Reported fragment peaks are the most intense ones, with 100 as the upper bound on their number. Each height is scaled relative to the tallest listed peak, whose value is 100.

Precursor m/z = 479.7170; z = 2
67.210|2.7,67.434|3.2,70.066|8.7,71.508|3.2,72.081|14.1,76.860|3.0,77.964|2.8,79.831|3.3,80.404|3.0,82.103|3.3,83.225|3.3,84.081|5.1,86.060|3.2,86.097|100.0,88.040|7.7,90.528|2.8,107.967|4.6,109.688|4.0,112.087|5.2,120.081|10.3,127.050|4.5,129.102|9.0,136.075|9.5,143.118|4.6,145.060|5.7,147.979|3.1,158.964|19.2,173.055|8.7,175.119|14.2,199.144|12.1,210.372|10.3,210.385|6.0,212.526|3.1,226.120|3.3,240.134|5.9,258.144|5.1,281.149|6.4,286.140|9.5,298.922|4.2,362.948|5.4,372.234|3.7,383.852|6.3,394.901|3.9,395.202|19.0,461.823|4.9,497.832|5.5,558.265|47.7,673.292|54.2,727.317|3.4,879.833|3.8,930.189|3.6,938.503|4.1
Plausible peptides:
1. DGLDYGYR (99%)
Formula: C42H59N11O15
Monoisotopic mass: 957.4192 Da
Source protein: Uncharacterized protein (NVIE_008930, A0A060HNH5)
Residues: 366-373
Measured neutral mass: 957.419 Da
Residues whose order the peaks leave open: D1-G2, G6-Y7
Explained peaks:
175.12 → y1 +R
395.20 → y3 +GY
558.27 → y4 +Y
673.29 → y5 +D
173.06 → b2 +DG
286.14 → b3 +L
88.04 → a1
145.06 → a2
258.14 → a3
86.10 → imm(L/I)
112.09 → imm(R-17)
136.08 → imm(Y)

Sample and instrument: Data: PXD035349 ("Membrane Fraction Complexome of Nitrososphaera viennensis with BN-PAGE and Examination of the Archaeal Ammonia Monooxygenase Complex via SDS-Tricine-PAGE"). The sample comes from Nitrososphaera viennensis EN76. The proteins underwent trypsin digestion. These spectra were measured on Q Exactive HF. Fragment peaks have been charge-reduced to 1+ wherever their charge could be determined.